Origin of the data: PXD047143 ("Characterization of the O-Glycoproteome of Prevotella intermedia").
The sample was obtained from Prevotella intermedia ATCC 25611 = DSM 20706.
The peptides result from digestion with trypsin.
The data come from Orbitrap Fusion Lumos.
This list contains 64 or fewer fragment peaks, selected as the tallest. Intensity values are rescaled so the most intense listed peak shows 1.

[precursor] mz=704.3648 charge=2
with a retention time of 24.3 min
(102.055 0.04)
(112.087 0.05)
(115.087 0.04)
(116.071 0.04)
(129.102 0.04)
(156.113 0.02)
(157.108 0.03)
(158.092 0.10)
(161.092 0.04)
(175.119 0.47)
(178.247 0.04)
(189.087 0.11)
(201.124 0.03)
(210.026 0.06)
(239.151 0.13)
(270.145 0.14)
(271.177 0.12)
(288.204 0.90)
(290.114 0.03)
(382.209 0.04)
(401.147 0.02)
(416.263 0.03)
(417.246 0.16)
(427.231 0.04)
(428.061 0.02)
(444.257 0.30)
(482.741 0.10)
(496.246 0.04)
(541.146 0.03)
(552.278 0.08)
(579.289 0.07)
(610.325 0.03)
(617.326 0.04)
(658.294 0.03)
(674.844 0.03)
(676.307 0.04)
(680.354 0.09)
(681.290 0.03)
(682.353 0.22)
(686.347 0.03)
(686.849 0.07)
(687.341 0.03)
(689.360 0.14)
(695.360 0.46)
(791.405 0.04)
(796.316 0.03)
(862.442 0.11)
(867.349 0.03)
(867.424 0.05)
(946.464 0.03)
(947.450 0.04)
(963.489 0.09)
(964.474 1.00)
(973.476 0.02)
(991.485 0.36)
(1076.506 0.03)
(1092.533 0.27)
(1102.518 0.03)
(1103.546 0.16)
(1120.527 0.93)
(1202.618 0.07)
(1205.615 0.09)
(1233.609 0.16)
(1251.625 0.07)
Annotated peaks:
m/z 964.47: y_8
m/z 1120.53: b_10
m/z 288.20: y_2
m/z 175.12: y_1
m/z 695.36: parent-H2O++
m/z 991.49: b_9
m/z 444.26: b_4
m/z 1092.53: a_10
m/z 1103.55: y_9-NH3
m/z 1233.61: b_11
m/z 417.25: y_3
m/z 270.15: b_3-H2O
m/z 271.18: y_2-NH3
m/z 862.44: b_8
m/z 189.09: b_2
m/z 158.09: y_1-NH3
m/z 482.74: y_8++
m/z 1205.62: a_11
m/z 963.49: a_9
m/z 552.28: y_9-NH3++
m/z 1202.62: y_10-NH3
m/z 112.09: immonium R-NH3
m/z 867.42: y_7
m/z 161.09: a_2
m/z 617.33: y_5
m/z 947.45: y_8-NH3
m/z 791.41: b_7
m/z 102.06: immonium E
m/z 427.23: b_4-NH3
m/z 496.25: b_9++
m/z 416.26: a_4
m/z 687.34: b_6-NH3
m/z 610.33: y_10++
m/z 946.46: y_8-H2O
m/z 1102.52: b_10-H2O
m/z 157.11: y_1-H2O
m/z 201.12: internal TV
m/z 686.35: y_6-H2O
m/z 973.48: b_9-H2O
Ranking:
1. STVRPYSAEELR [very high, 99%]
Chemical formula: C60H98N18O21 | Monoisotopic mass: 1406.7154 Da | Share of listed intensity explained: 83% | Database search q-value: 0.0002 | Neutral mass: 1406.715 Da | Termini: one end was not made by the enzyme | Order taken from the database: S1-T2, V3-R4, Y6-S7